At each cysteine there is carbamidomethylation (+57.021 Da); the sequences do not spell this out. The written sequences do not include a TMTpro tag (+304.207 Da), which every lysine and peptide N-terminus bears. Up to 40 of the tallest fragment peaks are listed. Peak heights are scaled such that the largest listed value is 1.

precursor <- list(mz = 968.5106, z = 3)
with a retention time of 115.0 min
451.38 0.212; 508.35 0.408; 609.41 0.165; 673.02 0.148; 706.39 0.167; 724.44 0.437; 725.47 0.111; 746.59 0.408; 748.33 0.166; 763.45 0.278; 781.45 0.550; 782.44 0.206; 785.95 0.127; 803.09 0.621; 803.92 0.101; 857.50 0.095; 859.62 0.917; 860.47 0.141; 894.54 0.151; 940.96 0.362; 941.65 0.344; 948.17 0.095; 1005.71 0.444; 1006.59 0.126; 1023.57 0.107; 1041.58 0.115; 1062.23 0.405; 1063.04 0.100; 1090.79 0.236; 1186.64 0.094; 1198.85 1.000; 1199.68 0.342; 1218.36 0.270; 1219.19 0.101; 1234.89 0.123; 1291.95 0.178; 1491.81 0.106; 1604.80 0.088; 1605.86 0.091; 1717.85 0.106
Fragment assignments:
y(1)	451.38
y(2)	508.35
y(3)	609.41
b(9)^2	673.02
y(4)-H2O	706.39
y(4)	724.44
y(4) isotope	725.47
b(10)^2	746.59
y(5)-H2O	763.45
y(5)	781.45
y(5) isotope	782.44
b(11)^2	803.09
b(4)	857.50
b(12)^2	859.62
y(6)	894.54
b(13)^2	940.96
b(14)^2	1005.71
y(7)	1023.57
b(6)	1041.58
b(15)^2	1062.23
b(16)^2	1090.79
y(8)	1186.64
b(18)^2	1198.85
b(19)-H2O^2 or y(19)-NH3^2	1218.36
b(10)	1491.81
b(11)	1604.80
b(11) isotope	1605.86
b(12)	1717.85
Rank 1: FQNYLAMDGFLLYELGDTGK - high, 99%
Modifications: only the fixed ones
Formula: C122[13C]14H205N25[15N]4O38S
Theoretical neutral mass: 2902.5072 Da
Mass error: +0.9 ppm
Explained intensity: 81%
Protein: Protein disulfide-isomerase TMX3 (TMX3, Q96JJ7)
Taxon: Homo sapiens
Observed mass: 2902.510 Da

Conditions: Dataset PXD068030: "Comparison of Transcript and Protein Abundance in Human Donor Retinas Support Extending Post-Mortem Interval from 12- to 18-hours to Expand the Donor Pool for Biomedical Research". The sample was obtained from Homo sapiens. Sample details: material: retina (macular punch inferior to fovea); mixed in multiplex: post-mortem interval 12 h and 18 h, 7 donors; fraction: high pH fraction 32% acetonitrile. The proteins underwent trypsin digestion. Spectra were acquired by CID fragmentation; the instrument was Orbitrap Eclipse. Expect fragment mass errors of up to 0.5 m/z.